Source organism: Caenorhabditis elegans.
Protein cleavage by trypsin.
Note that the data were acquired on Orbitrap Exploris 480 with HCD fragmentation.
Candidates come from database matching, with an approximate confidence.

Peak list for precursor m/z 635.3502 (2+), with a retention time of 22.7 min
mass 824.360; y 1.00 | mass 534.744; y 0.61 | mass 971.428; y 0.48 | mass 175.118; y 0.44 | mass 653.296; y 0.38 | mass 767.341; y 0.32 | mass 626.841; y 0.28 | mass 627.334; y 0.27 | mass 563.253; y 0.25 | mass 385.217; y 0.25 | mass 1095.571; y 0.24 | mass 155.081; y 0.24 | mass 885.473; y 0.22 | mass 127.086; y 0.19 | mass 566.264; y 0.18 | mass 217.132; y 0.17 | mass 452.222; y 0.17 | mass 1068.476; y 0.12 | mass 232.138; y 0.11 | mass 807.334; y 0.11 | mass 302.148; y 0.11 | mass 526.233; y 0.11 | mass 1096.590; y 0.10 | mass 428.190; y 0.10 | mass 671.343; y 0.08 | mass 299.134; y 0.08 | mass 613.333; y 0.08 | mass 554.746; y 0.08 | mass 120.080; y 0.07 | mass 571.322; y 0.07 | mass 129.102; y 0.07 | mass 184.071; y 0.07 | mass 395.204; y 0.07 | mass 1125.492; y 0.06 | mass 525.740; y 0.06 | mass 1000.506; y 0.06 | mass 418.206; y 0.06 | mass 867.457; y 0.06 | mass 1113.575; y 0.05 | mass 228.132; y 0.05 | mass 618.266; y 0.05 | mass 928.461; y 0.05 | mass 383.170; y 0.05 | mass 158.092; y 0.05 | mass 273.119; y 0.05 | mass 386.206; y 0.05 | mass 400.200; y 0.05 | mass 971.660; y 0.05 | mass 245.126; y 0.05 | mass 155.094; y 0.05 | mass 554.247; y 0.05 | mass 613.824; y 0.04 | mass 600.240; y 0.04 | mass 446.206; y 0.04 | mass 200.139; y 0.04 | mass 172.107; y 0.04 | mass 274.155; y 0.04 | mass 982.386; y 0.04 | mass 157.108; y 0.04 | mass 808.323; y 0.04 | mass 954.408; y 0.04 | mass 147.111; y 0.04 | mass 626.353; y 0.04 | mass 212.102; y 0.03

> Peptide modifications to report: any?
No reportable modification.

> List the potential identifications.
RLDGQTPVLDR (firm)

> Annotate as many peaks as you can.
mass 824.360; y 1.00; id unknown | mass 534.744; y 0.61; id unknown | mass 971.428; y 0.48; id unknown | mass 175.118; y 0.44; id y1 | mass 653.296; y 0.38; id unknown | mass 767.341; y 0.32; id unknown | mass 626.841; y 0.28; id unknown | mass 627.334; y 0.27; id unknown | mass 563.253; y 0.25; id unknown | mass 385.217; y 0.25; id b3 | mass 1095.571; y 0.24; id b10 | mass 155.081; y 0.24; id unknown | mass 885.473; y 0.22; id y8 | mass 127.086; y 0.19; id unknown | mass 566.264; y 0.18; id unknown | mass 217.132; y 0.17; id unknown | mass 452.222; y 0.17; id unknown | mass 1068.476; y 0.12; id unknown | mass 232.138; y 0.11; id unknown | mass 807.334; y 0.11; id unknown | mass 302.148; y 0.11; id unknown | mass 526.233; y 0.11; id unknown | mass 1096.590; y 0.10; id unknown | mass 428.190; y 0.10; id unknown | mass 671.343; y 0.08; id b6 | mass 299.134; y 0.08; id unknown | mass 613.333; y 0.08; id unknown | mass 554.746; y 0.08; id unknown | mass 120.080; y 0.07; id unknown | mass 571.322; y 0.07; id unknown | mass 129.102; y 0.07; id unknown | mass 184.071; y 0.07; id unknown | mass 395.204; y 0.07; id unknown | mass 1125.492; y 0.06; id unknown | mass 525.740; y 0.06; id unknown | mass 1000.506; y 0.06; id y9 | mass 418.206; y 0.06; id unknown | mass 867.457; y 0.06; id b8 | mass 1113.575; y 0.05; id y10 | mass 228.132; y 0.05; id unknown | mass 618.266; y 0.05; id unknown | mass 928.461; y 0.05; id unknown | mass 383.170; y 0.05; id unknown | mass 158.092; y 0.05; id y1-NH3 | mass 273.119; y 0.05; id y2-NH3 | mass 386.206; y 0.05; id unknown | mass 400.200; y 0.05; id unknown | mass 971.660; y 0.05; id unknown | mass 245.126; y 0.05; id unknown | mass 155.094; y 0.05; id unknown | mass 554.247; y 0.05; id unknown | mass 613.824; y 0.04; id unknown | mass 600.240; y 0.04; id unknown | mass 446.206; y 0.04; id unknown | mass 200.139; y 0.04; id unknown | mass 172.107; y 0.04; id unknown | mass 274.155; y 0.04; id unknown | mass 982.386; y 0.04; id unknown | mass 157.108; y 0.04; id y1-H2O | mass 808.323; y 0.04; id unknown | mass 954.408; y 0.04; id unknown | mass 147.111; y 0.04; id unknown | mass 626.353; y 0.04; id unknown | mass 212.102; y 0.03; id unknown

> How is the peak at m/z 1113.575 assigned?
The peak at m/z 1113.575 is assigned to y10, which represents the last 10 residues (LDGQTPVLDR), charge 1+.